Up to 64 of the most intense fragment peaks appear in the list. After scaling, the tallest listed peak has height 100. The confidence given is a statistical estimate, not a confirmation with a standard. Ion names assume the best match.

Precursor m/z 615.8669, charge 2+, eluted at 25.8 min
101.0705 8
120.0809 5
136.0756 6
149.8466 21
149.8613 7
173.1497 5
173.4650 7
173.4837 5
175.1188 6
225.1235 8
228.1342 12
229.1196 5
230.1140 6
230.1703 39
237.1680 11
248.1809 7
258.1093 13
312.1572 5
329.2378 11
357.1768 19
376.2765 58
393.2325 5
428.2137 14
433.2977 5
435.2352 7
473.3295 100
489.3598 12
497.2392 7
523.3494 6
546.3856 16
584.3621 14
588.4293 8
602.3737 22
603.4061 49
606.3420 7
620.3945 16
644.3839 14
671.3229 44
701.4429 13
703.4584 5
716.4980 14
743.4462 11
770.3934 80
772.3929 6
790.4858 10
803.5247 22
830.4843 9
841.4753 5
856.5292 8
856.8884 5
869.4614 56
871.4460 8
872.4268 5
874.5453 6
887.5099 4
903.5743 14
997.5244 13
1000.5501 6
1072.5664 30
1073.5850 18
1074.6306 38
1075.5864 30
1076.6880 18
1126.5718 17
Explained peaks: 376.2765 y1; 489.3598 y2; 546.3856 y3; 603.4061 y4; 716.4980 y5; 803.5247 y6; 874.5453 y7; 357.1768 b3; 428.2137 b4; 856.5292 y7-H2O; 225.1235 b2-H2O; 497.2392 b5-H2O; 228.1342 int. LGG; 230.1703 tag ion
Leading candidate: (ac)-SLNASLGGLK(tmt)
Probability correct: 99%
Runners-up: none
PTMs: acetylation on the N-terminus and a TMT 6/10/11-plex tag on K10 | Calculated mass: 1229.7182 Da | Matched intensity: 27% | Protein match: Protein kinase domain-containing protein (CHLRE_08g384900v5, A0A2K3DIA9) | Residues: 2-11 | Species: Chlamydomonas reinhardtii

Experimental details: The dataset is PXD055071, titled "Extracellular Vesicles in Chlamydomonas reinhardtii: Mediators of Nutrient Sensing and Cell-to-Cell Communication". Taxon: Chlamydomonas reinhardtii. Sample details: material: extracellular vesicles from culture medium. For digestion, trypsin was used. Note that the data were acquired on Orbitrap Fusion with HCD fragmentation.